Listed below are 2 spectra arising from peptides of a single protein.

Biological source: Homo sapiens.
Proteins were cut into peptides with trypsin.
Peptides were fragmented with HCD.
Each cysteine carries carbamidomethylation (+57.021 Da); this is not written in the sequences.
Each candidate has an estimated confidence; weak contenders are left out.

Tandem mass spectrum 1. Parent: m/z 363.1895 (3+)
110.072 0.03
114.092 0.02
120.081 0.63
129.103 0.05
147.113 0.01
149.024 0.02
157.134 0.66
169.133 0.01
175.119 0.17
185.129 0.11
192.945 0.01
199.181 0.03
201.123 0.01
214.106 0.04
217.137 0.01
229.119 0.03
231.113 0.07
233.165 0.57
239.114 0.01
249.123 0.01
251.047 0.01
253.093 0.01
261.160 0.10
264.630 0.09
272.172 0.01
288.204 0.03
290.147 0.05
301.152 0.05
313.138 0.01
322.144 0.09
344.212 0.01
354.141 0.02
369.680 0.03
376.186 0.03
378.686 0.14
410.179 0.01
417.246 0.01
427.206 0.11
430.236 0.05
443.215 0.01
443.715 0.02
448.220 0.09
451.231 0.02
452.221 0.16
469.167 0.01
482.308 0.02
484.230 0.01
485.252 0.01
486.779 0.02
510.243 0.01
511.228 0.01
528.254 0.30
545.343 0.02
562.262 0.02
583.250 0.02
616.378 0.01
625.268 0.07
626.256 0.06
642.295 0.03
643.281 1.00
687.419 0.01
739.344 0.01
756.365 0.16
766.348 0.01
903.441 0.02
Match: AIFIDTHN[+0.9840]R (0.99)
Peak annotations:
immonium H	110.072
immonium F	120.081
a2+	157.134
y1+	175.119
b2+	185.129
internal ID-CO	201.123
y3++	214.106
internal ID	229.119
internal IF-CO	233.165
internal TH	239.114
internal HN[+0.9840]	253.093
internal IF	261.160
y4++	264.630
y2+	290.147
y5-H2O++	313.138
y5++	322.144
internal DTH	354.141
y6-H2O++	369.680
internal FID	376.186
y6++	378.686
y3-NH3+	410.179
y3+	427.206
y7-H2O++	443.215
b8-H2O++	448.220
y7++	452.221
internal DTHN[+0.9840]	469.167
y4-H2O+	510.243
y4-NH3+	511.228
y4+	528.254
y5-H2O+	625.268
y5-NH3+	626.256
y5+	643.281
y6-NH3+	739.344
y6+	756.365
y7+	903.441

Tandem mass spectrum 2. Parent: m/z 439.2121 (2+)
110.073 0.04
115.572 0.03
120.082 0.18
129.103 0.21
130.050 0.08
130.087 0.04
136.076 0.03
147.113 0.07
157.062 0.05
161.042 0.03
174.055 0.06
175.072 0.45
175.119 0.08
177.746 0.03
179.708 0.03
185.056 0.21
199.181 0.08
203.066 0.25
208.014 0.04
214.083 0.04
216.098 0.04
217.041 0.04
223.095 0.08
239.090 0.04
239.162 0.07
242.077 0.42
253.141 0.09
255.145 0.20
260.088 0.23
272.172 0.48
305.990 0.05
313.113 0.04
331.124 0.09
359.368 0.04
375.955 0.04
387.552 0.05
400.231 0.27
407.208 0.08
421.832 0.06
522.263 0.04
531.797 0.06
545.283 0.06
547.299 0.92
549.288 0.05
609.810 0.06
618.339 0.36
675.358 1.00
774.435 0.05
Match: N[+0.9840]SGAFQPR (0.99)
Peak annotations:
immonium F	120.082
a2+	175.072
y1+	175.119
b2-H2O+	185.056
b2+	203.066
internal SGA	216.098
b3-H2O+	242.077
y2-NH3+	255.145
b3+	260.088
y2+	272.172
b4-H2O+	313.113
b4+	331.124
y3+	400.231
y4+	547.299
y5+	618.339
y6+	675.358

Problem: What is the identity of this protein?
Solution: Protein Wnt-10b (WNT10B, O00744).

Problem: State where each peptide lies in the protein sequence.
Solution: AIFIDTHNR (282-290), NSGAFQPR (291-298).

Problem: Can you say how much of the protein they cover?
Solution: The sequence coverage is 17 of 389 residues, equal to 4%.